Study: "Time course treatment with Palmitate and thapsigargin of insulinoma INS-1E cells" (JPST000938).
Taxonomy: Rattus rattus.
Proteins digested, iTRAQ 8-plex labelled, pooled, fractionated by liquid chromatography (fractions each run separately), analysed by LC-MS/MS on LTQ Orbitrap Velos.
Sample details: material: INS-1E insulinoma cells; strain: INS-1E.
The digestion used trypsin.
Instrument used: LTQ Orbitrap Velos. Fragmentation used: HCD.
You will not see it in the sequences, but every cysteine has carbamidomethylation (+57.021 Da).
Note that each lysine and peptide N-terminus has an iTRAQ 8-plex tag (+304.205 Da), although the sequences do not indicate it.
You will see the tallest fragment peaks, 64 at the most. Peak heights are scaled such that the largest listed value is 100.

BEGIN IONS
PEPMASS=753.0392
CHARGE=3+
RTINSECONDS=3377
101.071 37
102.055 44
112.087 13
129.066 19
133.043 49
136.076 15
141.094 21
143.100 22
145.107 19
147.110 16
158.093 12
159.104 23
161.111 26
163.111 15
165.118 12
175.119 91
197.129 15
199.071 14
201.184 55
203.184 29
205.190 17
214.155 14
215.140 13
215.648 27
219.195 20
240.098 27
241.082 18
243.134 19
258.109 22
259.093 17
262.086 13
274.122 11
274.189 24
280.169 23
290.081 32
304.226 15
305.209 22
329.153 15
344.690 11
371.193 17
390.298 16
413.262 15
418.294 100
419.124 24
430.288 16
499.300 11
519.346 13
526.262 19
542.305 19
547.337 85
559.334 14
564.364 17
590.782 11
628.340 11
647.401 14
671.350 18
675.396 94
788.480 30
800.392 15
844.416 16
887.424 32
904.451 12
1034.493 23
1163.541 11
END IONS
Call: LEQLCEEFSEEERVR (firm, 99%)
PTMs: only the fixed ones
Molecular formula: C88[13C]7H153N26[15N]O34S
Calculated mass: 2256.0999 Da
Error: -1.8 ppm
Share of listed intensity explained: 70%
Stretches of unproven order: C5-E6, S9-E10
Identified fragments: imm(Q) (101.071), imm(E) (102.055), imm(R-NH3) (112.087), imm(C(cam)) (133.043), y1-NH3 (158.093), y1 (175.119), y3^2 (215.648), internal EQ-H2O (240.098), internal EE-H2O (241.082), internal EQ (258.109), internal EE (259.093), internal CE-CO (262.086), internal LC (274.122), y2 (274.189), y4^2 (280.169), internal CE (290.081), intact tag (305.209), y5^2 (344.690), internal EQL (371.193), a1 (390.298), y3-NH3 (413.262), b1 (418.294), internal CEE (419.124), y3 (430.288), a2 (519.346), y8^2 (526.262), y4-NH3 (542.305), b2 (547.337), y4 (559.334), y9^2 (590.782), a3 (647.401), y5-NH3 (671.350), b3 (675.396), b4 (788.480), y6-NH3 (800.392), y7-NH3 (887.424), y7 (904.451), y8-NH3 (1034.493), y9-NH3 (1163.541)